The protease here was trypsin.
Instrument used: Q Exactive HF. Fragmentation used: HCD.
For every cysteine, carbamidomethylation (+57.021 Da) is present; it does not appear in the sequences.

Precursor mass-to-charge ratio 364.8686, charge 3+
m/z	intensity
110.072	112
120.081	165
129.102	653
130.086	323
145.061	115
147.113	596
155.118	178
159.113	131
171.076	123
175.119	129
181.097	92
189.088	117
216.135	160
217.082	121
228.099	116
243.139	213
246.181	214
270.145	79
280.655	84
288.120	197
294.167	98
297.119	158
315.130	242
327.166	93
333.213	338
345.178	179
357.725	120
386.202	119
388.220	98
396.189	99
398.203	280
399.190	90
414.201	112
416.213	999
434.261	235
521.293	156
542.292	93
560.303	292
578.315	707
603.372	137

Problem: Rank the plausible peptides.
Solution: KSEAVGSTSVK, confident, 99%

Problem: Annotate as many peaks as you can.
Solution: y1-H2O 129.102 | y1-NH3 130.086 | internal-GS 145.061 | y1 147.113 | internal-ST-H2O 171.076 | internal-ST 189.088 | b2 216.135 | internal-SE 217.082 | y2 246.181 | y6-H2O^2 280.655 | internal-SEA 288.120 | b3-H2O 327.166 | y3 333.213 | b3 345.178 | a4 388.220 | b4-H2O 398.203 | b4-NH3 399.190 | b4 416.213 | y4 434.261 | y5 521.293 | y6-H2O 560.303 | y6 578.315

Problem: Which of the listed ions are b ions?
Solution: b2, b3 and b4.

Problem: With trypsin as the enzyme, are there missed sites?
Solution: 1 missed, following K1.